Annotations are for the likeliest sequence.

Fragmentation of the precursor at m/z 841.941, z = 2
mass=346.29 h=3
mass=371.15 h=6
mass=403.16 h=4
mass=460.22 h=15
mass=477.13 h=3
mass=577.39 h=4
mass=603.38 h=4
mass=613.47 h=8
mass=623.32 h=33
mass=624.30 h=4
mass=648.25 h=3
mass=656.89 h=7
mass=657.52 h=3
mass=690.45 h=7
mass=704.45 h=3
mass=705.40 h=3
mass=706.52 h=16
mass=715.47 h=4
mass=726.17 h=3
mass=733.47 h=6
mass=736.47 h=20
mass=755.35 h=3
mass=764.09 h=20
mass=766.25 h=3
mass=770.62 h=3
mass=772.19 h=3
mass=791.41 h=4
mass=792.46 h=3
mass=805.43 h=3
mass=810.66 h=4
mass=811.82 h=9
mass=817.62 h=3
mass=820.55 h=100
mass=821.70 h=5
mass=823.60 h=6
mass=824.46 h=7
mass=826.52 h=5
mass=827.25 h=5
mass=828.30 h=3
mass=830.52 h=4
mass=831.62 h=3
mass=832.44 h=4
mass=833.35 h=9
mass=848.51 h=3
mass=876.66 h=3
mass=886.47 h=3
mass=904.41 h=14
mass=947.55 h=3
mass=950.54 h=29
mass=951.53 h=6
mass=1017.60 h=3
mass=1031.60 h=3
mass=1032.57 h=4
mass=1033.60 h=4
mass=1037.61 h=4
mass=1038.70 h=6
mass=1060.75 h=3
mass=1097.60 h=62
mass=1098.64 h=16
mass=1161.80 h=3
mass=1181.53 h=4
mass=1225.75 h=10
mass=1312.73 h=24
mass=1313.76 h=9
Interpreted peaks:
| m/z | ion |
|---|---|
| 346.29 | y3 +AQK |
| 403.16 | y4 +G |
| 460.22 | y5 +G |
| 623.32 | y6 +Y |
| 736.47 | y7 +I |
| 950.54 | y9 +DV |
| 1097.60 | y10 +F |
| 1225.75 | y11 +K |
| 613.47 | y11²⁺ |
| 1312.73 | y12 +S |
| 656.89 | y12²⁺ |
| 706.52 | y13²⁺ +V |
| 764.09 | y14²⁺ +D |
| 371.15 | b3 +(carb)-IDV |
| 733.47 | b6 +SKF |
| 848.51 | b7 +D |
| 947.55 | b8 +V |
| 1060.75 | b9 +I |
| 715.47 | b6-H2O |
| 830.52 | b7-H2O |
| 705.40 | a6 |
| 1032.57 | a9 |
| 624.30 | y6 isotope |
| 951.53 | y9 isotope |
| 1098.64 | y10 isotope |
| 1313.76 | y12 isotope |
Peptide call: (carb)-IDVSKFDVIYGGAQK
Confidence: 90%
Elemental formula: C76H119N19O24
Intensity explained: 55%
Cleavages seen: 12 of 14
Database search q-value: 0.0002
Protein: Phosphoserine aminotransferase (serC, P80862)
Protein's organism: Bacillus subtilis
Residues whose order the peaks leave open: A13-K15

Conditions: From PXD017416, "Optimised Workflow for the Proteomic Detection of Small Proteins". Species of origin: Bacillus subtilis subsp. subtilis str. 168. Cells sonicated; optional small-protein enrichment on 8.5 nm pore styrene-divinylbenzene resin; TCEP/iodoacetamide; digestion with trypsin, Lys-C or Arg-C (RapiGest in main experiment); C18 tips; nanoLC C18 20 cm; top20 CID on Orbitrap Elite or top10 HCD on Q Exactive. Recorded for this sample: strain: 168 trp+; material: cells; extract: Lys-C digest; method: LTQ Orbitrap Elite, CID. The sample was digested using trypsin. Dissociation method: CID. MS2 resolution: low (0.5 m/z tolerance).